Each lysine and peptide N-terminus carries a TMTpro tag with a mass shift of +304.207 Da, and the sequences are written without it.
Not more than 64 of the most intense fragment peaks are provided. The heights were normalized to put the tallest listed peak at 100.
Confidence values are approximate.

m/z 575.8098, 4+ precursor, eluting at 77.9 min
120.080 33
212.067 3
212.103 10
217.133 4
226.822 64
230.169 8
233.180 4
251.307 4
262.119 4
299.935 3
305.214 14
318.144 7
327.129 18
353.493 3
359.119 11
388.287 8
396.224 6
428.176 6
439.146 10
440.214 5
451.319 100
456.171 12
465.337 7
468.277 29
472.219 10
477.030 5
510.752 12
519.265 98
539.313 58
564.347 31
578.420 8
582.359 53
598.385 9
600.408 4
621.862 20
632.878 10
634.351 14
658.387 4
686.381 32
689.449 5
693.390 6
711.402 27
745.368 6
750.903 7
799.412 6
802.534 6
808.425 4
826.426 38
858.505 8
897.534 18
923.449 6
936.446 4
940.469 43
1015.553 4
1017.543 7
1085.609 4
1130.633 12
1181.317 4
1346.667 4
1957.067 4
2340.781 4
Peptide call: YAFNEEDLRPYFK
Chance of being right: 99%
Modifications: only the fixed ones
Chemical formula: C96[13C]14H160N20[15N]4O29
Calculated mass: 2299.2134 Da
Intensity explained: 36%
Bond coverage: 9 of 12
Protein: Peptidyl-dipeptidase (dcp, Q6MII6)
Measured neutral mass: 2299.210 Da
Matched peaks:
mz,ion
451.319,y1
598.385,y2
858.505,y4
564.347,y6++
621.862,y7++
750.903,y9++
468.277,b1
539.313,b2
686.381,b3
799.412,y10-NH3++
658.387,a3
120.080,immonium F
305.214,tag ion

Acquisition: Species of origin: Bdellovibrio bacteriovorus HD100. Sample details: strain: HD100 and K-12 MG1655; material: cell pellet; genotype: wild type; medium: Ca/HEPES buffer. Proteins were proteolysed with trypsin. Mass spectrometer: Orbitrap Fusion Lumos.